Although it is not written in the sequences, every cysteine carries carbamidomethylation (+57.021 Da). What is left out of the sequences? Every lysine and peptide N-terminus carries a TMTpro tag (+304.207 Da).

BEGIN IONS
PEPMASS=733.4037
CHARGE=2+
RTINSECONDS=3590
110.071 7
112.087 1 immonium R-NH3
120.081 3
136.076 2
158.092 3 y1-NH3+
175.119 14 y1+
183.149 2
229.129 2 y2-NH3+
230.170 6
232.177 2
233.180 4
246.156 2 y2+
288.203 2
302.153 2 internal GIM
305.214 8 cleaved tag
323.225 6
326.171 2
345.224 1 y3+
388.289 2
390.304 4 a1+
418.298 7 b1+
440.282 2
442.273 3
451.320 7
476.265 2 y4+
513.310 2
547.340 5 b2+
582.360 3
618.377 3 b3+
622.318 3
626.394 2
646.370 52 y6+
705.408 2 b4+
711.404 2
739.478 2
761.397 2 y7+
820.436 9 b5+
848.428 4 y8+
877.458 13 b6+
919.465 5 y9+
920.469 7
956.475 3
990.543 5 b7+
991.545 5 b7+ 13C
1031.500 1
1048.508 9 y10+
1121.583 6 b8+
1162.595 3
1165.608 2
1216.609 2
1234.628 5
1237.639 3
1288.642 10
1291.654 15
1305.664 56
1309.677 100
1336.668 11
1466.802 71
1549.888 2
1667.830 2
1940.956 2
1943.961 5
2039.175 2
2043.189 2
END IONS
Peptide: LEASDGIMVAR (secure)
Theoretical neutral mass: 1464.7931 Da
Mass error: -0.2 ppm
Matched intensity: 31%

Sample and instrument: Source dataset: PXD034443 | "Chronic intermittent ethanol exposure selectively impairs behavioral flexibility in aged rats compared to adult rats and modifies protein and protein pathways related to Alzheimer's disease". Taxon: Rattus norvegicus. Conditions of this sample: material: hippocampus; time: aged (70 weeks old at start); tmt mix: ethanol gavage and water gavage rats; fraction: 21. Protein cleavage by trypsin. The data come from Q Exactive HF.